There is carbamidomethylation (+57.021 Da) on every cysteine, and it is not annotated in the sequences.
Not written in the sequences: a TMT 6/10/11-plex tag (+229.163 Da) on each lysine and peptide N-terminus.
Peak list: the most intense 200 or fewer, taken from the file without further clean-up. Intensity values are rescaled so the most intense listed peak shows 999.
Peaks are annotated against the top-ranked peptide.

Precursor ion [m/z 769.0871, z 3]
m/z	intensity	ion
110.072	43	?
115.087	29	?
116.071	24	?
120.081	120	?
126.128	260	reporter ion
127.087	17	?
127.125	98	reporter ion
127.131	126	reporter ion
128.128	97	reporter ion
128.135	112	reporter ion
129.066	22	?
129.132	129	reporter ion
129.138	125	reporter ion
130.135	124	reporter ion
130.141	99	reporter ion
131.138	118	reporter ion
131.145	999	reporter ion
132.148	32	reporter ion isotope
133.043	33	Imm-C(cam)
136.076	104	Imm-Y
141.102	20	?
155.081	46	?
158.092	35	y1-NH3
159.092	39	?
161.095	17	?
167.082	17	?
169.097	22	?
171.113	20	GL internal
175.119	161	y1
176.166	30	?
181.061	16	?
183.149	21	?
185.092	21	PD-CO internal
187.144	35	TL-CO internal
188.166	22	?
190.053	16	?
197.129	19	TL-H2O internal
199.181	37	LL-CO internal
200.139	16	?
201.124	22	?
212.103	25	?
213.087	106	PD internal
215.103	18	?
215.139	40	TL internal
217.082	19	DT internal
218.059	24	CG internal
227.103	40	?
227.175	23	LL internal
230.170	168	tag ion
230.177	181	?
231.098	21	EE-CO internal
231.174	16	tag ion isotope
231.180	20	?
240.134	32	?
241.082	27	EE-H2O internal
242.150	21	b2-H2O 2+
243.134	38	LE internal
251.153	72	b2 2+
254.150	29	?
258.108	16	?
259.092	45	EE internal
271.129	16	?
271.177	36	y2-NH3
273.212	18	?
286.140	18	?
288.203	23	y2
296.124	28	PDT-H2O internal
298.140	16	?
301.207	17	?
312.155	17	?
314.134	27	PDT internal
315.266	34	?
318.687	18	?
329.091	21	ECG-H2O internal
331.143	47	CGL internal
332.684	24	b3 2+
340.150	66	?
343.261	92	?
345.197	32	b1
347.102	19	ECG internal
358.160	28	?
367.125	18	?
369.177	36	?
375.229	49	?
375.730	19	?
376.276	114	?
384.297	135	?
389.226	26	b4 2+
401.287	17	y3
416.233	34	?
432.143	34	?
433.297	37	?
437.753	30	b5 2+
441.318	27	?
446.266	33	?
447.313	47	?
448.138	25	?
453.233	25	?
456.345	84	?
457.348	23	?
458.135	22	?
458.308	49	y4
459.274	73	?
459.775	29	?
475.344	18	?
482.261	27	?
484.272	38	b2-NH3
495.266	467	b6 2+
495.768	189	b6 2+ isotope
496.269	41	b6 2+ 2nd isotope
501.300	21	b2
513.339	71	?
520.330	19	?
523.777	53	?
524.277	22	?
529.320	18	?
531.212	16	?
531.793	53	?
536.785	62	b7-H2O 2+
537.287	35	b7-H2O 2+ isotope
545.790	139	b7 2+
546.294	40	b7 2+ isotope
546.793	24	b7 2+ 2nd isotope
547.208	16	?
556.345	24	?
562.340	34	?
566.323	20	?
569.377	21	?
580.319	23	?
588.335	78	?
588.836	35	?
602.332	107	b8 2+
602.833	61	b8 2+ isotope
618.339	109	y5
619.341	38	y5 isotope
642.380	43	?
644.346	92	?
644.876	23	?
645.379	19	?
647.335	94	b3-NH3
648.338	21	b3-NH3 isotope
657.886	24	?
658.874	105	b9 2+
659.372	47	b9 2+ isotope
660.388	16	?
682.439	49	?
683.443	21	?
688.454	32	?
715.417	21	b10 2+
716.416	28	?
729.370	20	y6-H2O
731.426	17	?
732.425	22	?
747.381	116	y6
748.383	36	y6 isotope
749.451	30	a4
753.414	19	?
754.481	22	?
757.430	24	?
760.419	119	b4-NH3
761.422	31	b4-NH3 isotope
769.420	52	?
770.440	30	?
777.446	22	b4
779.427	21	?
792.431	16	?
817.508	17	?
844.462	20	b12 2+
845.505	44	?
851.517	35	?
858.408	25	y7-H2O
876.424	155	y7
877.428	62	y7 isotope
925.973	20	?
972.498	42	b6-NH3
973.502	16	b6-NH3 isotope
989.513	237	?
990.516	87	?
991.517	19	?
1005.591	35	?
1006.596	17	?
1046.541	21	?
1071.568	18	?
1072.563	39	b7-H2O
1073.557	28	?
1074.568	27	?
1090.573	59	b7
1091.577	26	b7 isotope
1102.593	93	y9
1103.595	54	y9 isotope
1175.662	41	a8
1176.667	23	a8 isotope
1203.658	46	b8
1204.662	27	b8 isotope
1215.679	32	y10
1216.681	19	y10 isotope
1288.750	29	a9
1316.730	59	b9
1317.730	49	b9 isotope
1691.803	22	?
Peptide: DRYLPDTLLLEECGLLR
Chance of being right: 0.99
Modifications: only the fixed ones
Molecular formula: C99[13C]4H170N25[15N]O31S
Error: +1.9 ppm
Protein match: Catechol O-methyltransferase (COMT, P21964)
Residues whose order the peaks leave open: none

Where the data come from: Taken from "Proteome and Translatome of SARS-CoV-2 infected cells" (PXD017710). Species sampled: Homo sapiens. Sample conditions: run type: fraction series; material: cells; fraction: 3. Protease used: trypsin. Mass spectrometer Q Exactive HF, fragmentation HCD.